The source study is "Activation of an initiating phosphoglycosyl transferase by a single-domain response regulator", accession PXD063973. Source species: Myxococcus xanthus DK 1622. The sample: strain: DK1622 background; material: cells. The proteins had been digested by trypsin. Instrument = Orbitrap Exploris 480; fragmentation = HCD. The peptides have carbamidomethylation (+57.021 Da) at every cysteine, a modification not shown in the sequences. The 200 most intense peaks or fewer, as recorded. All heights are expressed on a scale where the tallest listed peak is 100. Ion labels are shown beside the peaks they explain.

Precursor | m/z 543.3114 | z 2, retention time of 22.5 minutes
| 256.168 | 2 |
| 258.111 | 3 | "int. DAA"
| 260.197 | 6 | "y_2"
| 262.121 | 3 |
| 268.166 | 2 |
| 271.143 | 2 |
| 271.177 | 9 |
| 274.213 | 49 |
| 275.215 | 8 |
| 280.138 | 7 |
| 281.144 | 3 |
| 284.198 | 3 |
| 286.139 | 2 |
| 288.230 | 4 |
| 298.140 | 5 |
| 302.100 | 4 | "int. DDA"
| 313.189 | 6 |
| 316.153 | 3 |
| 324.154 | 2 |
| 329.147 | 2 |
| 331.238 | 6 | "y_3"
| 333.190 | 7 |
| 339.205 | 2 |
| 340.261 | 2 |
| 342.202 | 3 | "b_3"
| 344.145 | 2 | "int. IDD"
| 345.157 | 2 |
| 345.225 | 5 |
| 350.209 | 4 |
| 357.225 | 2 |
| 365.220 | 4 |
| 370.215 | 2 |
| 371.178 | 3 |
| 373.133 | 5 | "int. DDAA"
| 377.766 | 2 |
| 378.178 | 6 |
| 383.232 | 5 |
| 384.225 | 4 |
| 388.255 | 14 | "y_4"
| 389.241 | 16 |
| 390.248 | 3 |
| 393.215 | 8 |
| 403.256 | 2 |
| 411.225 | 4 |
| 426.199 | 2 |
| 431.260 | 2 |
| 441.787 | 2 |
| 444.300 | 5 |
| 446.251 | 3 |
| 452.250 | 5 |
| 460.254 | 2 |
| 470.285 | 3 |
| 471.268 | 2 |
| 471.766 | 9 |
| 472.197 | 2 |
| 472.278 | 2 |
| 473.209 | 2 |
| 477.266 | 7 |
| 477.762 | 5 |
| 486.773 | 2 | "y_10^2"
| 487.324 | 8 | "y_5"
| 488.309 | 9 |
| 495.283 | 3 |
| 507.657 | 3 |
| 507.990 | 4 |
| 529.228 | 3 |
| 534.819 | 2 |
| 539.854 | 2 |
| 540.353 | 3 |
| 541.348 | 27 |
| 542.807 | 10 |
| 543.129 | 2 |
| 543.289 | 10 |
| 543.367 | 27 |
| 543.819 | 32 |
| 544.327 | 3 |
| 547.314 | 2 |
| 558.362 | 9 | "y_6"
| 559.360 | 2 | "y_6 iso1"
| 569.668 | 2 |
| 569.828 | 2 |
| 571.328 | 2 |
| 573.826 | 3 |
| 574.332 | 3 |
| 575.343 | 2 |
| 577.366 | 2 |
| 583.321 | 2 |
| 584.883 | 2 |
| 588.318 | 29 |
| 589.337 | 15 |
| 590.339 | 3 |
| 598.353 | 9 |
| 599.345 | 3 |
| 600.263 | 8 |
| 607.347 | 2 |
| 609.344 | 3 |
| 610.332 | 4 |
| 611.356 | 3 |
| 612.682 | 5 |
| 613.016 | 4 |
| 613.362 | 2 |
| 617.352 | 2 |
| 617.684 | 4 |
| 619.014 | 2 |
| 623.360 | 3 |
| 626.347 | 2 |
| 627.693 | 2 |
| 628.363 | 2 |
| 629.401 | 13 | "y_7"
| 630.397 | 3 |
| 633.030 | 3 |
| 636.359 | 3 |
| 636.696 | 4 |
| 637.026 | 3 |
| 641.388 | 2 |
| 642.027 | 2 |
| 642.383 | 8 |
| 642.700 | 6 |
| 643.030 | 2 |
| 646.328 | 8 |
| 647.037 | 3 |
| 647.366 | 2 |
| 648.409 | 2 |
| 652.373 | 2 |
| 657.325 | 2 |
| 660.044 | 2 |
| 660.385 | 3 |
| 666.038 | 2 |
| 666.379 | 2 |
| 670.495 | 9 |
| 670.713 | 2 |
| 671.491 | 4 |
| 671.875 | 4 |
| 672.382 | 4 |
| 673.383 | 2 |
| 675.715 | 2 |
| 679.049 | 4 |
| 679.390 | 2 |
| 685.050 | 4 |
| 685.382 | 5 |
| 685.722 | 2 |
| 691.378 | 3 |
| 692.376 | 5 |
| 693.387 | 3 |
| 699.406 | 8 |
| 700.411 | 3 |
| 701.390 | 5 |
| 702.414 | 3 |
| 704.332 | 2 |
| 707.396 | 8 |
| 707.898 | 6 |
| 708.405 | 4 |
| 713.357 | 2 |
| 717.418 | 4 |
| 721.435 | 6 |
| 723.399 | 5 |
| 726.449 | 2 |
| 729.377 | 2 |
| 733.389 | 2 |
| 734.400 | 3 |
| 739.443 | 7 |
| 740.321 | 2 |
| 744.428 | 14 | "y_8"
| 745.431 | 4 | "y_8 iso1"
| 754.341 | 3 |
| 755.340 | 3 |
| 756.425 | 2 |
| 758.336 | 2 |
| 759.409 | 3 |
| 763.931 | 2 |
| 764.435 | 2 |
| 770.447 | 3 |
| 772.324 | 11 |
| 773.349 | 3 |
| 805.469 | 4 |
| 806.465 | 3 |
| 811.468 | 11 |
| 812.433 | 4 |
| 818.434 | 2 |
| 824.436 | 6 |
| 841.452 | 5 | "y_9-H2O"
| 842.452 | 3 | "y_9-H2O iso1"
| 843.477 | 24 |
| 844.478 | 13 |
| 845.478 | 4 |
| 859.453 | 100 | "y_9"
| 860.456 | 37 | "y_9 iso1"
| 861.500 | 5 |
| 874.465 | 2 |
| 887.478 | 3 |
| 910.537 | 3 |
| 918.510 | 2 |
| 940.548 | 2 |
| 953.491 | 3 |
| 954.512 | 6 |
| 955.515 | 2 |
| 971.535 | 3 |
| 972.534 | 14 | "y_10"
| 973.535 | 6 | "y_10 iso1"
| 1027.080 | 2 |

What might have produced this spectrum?
LIDDAAVGALK (confidence 0.99)
Probable second peptide in the scan: AEQIWLDGR (2+), giving 329.147 b_3; 460.254 y_4; 646.328 y_5; 887.478 y_7